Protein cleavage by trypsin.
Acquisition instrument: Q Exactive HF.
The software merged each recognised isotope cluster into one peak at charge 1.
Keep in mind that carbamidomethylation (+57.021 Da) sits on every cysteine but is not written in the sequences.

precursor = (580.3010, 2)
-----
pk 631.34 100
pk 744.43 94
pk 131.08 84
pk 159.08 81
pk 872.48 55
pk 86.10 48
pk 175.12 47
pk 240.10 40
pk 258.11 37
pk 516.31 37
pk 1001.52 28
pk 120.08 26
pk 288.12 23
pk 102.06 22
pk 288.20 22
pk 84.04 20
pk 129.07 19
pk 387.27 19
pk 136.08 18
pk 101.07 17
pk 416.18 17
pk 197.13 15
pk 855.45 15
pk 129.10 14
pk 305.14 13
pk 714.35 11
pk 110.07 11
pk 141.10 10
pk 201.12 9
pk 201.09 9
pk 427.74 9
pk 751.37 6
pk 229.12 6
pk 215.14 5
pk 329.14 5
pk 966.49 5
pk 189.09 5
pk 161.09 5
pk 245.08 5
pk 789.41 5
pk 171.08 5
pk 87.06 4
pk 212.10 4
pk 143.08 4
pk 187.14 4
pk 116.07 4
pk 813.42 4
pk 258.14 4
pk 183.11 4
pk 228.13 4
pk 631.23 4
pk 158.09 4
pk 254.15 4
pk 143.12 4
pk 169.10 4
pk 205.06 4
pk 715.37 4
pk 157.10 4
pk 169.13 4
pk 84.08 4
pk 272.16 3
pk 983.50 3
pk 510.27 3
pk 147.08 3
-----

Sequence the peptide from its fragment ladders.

Precursor record: m/z 580.3010 | charge 2+ | neutral mass 1158.587 Da.

The y-ion series, read from the C-terminus, with a start of 19.018 (water plus a proton):
y1 175.12: +156.10 = R
y2 288.20: +113.08 = L/I
y3 387.27: +99.07 = V
y4 516.31: +129.04 = E
y5 631.34: +115.03 = D
y6 744.43: +113.09 = L/I
y7 872.48: +128.05 = Q
y8 1001.52: +129.04 = E
Taking the last y ion from MH+ leaves 158.07 = perhaps A + S, or G + T (order unknown)

The b ions, taken from the N-terminus, build up from a proton (1.007):
b2 159.08: +158.07 = perhaps A + S, or G + T (order unknown)
b3 288.12: +129.04 = E
b4 416.18: +128.06 = Q

From these steps alone: (158.07 Da)EQLDEVLR. Each L may be isoleucine.

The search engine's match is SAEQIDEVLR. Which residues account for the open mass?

158.07: SA, 158.069 by calculation
Peptide mass: 1158.588 Da (calculated).

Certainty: near certain
Marked peaks: 84.04 [E-H2O immonium], 86.10 [L/I immonium], 101.07 [Q immonium], 102.06 [E immonium], 131.08 [a2+], 158.09 [y1-NH3+], 159.08 [b2+], 175.12 [y1+], 201.09 [AE internal], 201.12 [ID-CO internal], 229.12 [ID internal], 240.10 [EQ-H2O internal], 245.08 [DE internal], 258.11 [EQ internal], 288.12 [b3+], 288.20 [y2+], 329.14 [AEQ internal], 387.27 [y3+], 416.18 [b4+], 427.74 [y7-H2O++], 516.31 [y4+], 631.34 [y5+], 744.43 [y6+], 855.45 [y7-NH3+], 872.48 [y7+], 1001.52 [y8+]